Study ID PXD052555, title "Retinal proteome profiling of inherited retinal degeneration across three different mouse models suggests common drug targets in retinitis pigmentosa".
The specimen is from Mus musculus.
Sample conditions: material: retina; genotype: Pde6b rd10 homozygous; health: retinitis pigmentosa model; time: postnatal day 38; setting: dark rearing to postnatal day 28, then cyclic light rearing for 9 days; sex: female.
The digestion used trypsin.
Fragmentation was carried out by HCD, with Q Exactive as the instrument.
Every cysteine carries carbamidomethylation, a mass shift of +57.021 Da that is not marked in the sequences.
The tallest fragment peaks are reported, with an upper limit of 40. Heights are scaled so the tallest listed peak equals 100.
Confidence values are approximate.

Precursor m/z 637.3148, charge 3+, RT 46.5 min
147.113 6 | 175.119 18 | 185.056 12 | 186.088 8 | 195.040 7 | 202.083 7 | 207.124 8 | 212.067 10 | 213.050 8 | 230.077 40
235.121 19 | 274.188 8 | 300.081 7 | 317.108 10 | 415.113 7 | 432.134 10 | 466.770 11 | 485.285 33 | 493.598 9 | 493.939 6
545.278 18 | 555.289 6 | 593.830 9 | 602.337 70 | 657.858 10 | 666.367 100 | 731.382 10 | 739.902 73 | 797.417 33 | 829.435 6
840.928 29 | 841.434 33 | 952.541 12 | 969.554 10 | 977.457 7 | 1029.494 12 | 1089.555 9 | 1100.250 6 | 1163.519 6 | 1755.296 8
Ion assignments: 175.119 is y1 | 202.083 is a2 | 207.124 is int PH-CO | 212.067 is b2-H2O | 213.050 is b2-NH3 | 230.077 is b2 | 235.121 is int PH | 300.081 is b3-NH3 | 317.108 is b3 | 415.113 is b4-NH3 | 432.134 is b4 | 485.285 is y8(2+) | 593.830 is y10-NH3(2+) | 602.337 is y10(2+) | 657.858 is y12-NH3(2+) | 666.367 is y12(2+) | 731.382 is y13-NH3(2+) | 739.902 is y13(2+) | 797.417 is y14(2+) | 840.928 is y15(2+) | 841.434 is y15(2+) M+1 | 952.541 is y8-NH3 | 969.554 is y8
Peptide call: DNSDFGAPHPQVQSVRR, probability 90%
Modifications: none
Elemental formula: C80H124N28O27
Theoretical neutral mass: 1908.9191 Da
Bond coverage: 7 of 16
Protein: Beta-crystallin B2 (Crybb2, P62696)
Location: 173-189
Species: Mus musculus